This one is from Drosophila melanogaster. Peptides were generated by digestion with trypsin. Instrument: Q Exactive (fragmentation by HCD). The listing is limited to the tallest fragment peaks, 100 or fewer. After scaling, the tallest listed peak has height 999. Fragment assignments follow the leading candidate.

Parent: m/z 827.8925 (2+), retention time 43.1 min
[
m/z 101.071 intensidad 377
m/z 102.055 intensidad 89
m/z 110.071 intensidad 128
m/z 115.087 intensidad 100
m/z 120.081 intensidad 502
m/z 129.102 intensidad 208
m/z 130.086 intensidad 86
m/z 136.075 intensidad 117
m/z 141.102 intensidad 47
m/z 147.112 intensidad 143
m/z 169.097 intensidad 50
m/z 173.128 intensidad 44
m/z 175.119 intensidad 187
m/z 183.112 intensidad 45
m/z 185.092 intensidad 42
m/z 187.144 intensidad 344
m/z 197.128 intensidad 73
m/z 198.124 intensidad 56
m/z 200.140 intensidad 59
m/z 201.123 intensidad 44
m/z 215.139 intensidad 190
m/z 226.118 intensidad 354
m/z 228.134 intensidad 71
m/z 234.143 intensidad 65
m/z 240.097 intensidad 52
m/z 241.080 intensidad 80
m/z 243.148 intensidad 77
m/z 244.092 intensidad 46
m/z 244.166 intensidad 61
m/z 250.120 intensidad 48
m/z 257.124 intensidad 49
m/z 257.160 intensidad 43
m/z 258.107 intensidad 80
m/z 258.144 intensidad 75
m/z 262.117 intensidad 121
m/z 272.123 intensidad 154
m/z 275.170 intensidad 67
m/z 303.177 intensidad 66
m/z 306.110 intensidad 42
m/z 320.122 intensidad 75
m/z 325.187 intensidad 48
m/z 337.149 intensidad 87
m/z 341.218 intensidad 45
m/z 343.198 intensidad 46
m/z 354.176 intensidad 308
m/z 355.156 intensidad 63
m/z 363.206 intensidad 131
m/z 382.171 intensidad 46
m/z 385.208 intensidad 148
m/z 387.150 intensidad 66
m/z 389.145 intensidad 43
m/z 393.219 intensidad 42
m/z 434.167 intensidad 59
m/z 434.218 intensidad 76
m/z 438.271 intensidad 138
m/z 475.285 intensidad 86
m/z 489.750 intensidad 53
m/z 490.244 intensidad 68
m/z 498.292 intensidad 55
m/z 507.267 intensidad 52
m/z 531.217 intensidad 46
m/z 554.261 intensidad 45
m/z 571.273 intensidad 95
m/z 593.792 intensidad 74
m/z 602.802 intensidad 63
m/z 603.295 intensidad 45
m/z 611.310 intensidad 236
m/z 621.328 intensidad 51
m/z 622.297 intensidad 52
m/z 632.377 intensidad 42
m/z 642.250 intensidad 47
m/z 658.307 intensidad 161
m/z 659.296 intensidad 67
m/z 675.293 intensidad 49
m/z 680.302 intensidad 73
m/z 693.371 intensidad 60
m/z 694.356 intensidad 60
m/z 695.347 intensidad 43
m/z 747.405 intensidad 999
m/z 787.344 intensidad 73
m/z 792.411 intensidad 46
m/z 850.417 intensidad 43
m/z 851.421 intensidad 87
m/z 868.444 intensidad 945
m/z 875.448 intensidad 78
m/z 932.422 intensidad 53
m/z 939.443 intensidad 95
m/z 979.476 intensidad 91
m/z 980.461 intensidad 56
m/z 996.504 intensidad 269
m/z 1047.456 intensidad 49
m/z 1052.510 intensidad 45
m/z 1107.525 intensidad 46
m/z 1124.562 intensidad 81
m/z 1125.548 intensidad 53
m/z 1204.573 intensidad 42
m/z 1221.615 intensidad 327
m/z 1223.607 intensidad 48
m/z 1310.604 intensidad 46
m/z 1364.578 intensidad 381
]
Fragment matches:
175.12: y1 +R
303.18: y2 +Q
434.22: y3 +M
571.27: y4 +H
658.31: y5 +S
868.44: y7 +PL
996.50: y8 +Q
1124.56: y9 +Q
1221.62: y10 +P
611.31: y10(2+)
320.12: b3 +GDF
434.17: b4 +N
531.22: b5 +P
851.42: y7-NH3
489.75: y8-H2O(2+)
490.24: y8-NH3(2+)
1107.53: y9-NH3
602.80: y10-NH3(2+)
642.25: b6-NH3
354.18: PQQ internal
101.07: Imm-Q
110.07: Imm-H
120.08: Imm-F
Suggested sequence: GDFNPQQPLSHMQR
Estimated confidence: 99%
Alternatives: none in contention
PTMs: none; Molecular formula: C70H107N23O22S; Calculated monoisotopic mass: 1653.7682 Da; Error: +1.4 ppm; Explained intensity: 37%; Cleavages seen: 10 of 13; Protein match: Cytokine-like nuclear factor N-PAC (Ndf, Q8T079); Neutral mass: 1653.770 Da; Order not fixed by the main ion series: G1-F3, P8-L9